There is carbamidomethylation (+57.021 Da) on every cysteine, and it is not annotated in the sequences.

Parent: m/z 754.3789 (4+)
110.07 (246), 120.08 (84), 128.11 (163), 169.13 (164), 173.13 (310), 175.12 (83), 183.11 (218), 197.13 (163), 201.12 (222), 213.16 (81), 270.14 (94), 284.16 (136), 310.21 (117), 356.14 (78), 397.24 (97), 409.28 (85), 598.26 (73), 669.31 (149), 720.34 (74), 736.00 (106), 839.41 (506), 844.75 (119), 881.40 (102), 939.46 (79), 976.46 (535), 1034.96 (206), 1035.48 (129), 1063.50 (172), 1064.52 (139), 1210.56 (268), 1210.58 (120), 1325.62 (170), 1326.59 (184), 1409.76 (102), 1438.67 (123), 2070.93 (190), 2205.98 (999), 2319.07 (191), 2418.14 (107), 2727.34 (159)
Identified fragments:
2205.98 → y19
976.46 → y8
839.41 → y7
173.13 → a2
1210.56 → y10
110.07 → immonium H
201.12 → b2
183.11 → b2-H2O
1034.96 → y18^2
2319.07 → y20
1063.50 → y9
169.13 → PV-CO internal
197.13 → PV internal
2727.34 → y24
669.31 → y5
284.16 → SPV internal
1438.67 → y12
310.21 → PVL internal
2418.14 → y21
736.00 → y19^3
397.24 → SPVL internal
270.14 → b3-H2O
409.28 → PVLV internal
120.08 → immonium F
175.12 → y1
213.16 → VL internal
598.26 → y4
Rank 1: VTSPVLVIHGTEDEVIDFSHGLAMYER (0.99)
Formula: C134H208N34O43S
Error: +0.3 ppm
Backbone bonds with an ion: 14 of 26
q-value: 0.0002
Residues the ladder does not order: V1-T2, P4-L6, G10-V15, I16-D17, G21-L22, M24-E26

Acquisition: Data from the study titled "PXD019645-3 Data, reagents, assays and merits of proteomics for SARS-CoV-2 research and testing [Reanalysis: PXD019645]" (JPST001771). Sample details: material: cells. Cleaved with trypsin. The mass spectrometer used for acquisition was Orbitrap Fusion Lumos.